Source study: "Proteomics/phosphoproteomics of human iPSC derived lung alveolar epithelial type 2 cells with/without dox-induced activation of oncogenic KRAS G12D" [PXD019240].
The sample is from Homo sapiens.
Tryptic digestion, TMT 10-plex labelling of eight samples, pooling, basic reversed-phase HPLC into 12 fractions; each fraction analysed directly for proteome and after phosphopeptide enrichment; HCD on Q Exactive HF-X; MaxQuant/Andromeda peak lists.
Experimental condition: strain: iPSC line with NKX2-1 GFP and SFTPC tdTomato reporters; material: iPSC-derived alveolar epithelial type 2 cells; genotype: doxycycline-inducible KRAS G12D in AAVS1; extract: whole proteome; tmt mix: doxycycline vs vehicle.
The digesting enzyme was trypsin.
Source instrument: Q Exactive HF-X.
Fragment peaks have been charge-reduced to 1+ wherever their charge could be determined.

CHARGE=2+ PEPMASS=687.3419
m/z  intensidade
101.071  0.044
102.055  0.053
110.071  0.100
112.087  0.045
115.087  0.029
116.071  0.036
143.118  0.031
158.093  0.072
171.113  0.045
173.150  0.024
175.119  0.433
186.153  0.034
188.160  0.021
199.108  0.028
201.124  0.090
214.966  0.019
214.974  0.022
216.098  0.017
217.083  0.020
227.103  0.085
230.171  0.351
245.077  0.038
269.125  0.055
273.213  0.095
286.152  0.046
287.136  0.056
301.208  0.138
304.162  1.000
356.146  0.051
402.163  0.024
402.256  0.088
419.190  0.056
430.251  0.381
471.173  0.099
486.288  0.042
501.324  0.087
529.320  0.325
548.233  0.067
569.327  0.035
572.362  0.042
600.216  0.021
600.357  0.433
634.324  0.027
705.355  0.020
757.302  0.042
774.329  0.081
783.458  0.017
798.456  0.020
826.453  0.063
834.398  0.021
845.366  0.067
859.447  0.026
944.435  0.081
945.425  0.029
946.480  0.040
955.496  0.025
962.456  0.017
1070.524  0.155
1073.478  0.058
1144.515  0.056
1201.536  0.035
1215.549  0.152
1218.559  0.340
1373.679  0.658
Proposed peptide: [+229.1629]-AEVAPEEDER
Confidence: 99%
Formula: C54[13C]4H93N14[15N]O23; Share of listed intensity explained: 80%; Protein match: Cyclic AMP-dependent transcription factor ATF-3 (ATF3, P18847)
Peak labels: {"immonium E": 102.055, "immonium R-17": 112.087, "int(VA-28)": 143.118, "y1-17": 158.093, "int(VA)": 171.113, "y1": 175.119, "int(PE-28)": 199.108, "int(ED-28)": 217.083, "int(PE)": 227.103, "whole tag": 230.171, "int(ED)": 245.077, "a1": 273.213, "y2-18": 286.152, "y2-17": 287.136, "b1": 301.208, "y2": 304.162, "int(PEE)": 356.146, "y3-17": 402.163, "a2": 402.256, "y3": 419.190, "b2": 430.251, "int(PEED)": 471.173, "a3": 501.324, "b3": 529.320, "y4": 548.233, "a4": 572.362, "int(PEEDE)": 600.216, "b4": 600.357, "y6-17": 757.302, "y6": 774.329, "a6": 798.456, "b6": 826.453, "y7": 845.366, "y8": 944.435, "b7": 955.496, "b8": 1070.524, "y9": 1073.478, "p": 1373.679}